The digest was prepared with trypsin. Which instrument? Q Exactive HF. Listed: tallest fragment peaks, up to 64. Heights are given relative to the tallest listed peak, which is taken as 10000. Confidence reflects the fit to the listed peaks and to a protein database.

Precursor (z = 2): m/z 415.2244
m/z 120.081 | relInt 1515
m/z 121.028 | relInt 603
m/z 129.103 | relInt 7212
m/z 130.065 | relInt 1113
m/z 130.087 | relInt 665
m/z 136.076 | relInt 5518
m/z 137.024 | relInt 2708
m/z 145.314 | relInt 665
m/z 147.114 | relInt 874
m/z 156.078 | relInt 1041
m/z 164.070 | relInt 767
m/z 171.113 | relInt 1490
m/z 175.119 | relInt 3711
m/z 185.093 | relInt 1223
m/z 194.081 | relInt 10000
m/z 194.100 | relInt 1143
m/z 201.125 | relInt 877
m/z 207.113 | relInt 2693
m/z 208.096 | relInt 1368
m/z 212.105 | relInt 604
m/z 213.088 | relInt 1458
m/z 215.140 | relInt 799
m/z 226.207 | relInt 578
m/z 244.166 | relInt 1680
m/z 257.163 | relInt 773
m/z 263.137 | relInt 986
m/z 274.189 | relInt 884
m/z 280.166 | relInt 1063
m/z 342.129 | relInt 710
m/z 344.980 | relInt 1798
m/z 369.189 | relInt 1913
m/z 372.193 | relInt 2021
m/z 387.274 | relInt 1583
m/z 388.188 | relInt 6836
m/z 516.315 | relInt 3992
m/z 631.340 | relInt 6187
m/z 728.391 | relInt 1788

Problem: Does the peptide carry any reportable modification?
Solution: None to report.

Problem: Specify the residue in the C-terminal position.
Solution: Residue: arginine (R).

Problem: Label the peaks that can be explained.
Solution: 171.113 -> a(2), 175.119 -> y(1), 257.163 -> y(2)-NH3, 274.189 -> y(2), 342.129 -> PDE internal, 387.274 -> y(3), 516.315 -> y(4), 631.340 -> y(5), 728.391 -> y(6)

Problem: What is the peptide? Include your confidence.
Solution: TPDELVR
Reliability: high, 98%

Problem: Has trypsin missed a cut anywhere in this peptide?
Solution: Missed sites: 0.

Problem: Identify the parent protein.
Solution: Phospho-2-dehydro-3-deoxyheptonate aldolase (IFM60648_02483, A0ABQ0ZXI5, Aspergillus lentulus), residues 302 to 308 (not unique: other genes encoding it, 3).

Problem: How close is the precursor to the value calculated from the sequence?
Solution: That is an error of +0.1 ppm, since the calculated m/z is 415.2243.